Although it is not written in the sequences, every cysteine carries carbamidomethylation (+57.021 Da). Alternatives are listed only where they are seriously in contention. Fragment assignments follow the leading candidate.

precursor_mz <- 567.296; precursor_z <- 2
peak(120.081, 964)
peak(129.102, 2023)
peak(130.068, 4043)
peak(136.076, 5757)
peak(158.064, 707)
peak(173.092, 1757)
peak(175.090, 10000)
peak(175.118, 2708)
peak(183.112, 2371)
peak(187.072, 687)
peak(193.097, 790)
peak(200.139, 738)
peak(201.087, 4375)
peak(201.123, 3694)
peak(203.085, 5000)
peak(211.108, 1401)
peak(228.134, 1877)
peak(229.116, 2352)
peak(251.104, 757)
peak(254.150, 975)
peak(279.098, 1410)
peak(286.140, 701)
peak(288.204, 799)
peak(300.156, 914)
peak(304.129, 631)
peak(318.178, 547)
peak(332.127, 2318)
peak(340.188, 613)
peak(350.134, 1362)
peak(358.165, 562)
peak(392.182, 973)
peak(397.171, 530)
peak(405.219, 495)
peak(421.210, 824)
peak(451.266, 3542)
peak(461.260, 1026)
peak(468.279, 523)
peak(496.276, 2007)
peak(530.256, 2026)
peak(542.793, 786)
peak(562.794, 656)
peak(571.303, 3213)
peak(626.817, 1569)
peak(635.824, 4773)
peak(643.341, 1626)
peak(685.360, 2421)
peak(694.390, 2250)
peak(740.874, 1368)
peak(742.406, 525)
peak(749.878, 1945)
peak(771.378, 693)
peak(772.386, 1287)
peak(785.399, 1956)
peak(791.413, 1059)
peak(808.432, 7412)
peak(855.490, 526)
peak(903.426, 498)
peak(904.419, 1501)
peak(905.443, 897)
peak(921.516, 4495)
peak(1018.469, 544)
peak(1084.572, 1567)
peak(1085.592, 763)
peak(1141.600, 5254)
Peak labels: 318.18 [y3 +GNK], 530.26 [y5 +PD], 643.34 [y6 +L], 742.41 [y7 +V], 855.49 [y8 +L], 279.10 [b2 +YD], 392.18 [b3 +L], 129.10 [y1-H2O], 251.10 [a2], 136.08 [imm Y]
Best hit: YDLVLPDGNK - 0.90
Mods: none
Formula: C51H80N12O17
Calculated mass: 1132.5764 Da
Explained intensity: 13%
From protein: A disintegrin and metalloproteinase with thrombospondin motifs 13 (adamts13, A0A8C4IU10)
Position in protein: 164-173
Protein's organism: Dicentrarchus labrax
Precursor neutral mass: 1132.577 Da
Order taken from the database: Y1-D2, P6-D7, G8-K10
Likely also present: MAEVEGYINKDYLR/3 at m/z 567.61, with 175.12 [y1], 203.09 [b2], 288.20 [y2], 332.13 [b3], 451.27 [y3], 694.39 [y5], 808.43 [y6], 921.52 [y7], 1084.57 [y8], 1141.60 [y9]

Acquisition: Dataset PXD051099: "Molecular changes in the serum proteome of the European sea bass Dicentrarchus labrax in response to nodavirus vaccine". Taxon: Dicentrarchus labrax. Sample details: material: blood serum. The proteins had been digested by trypsin. These spectra were measured on Orbitrap Exploris 480.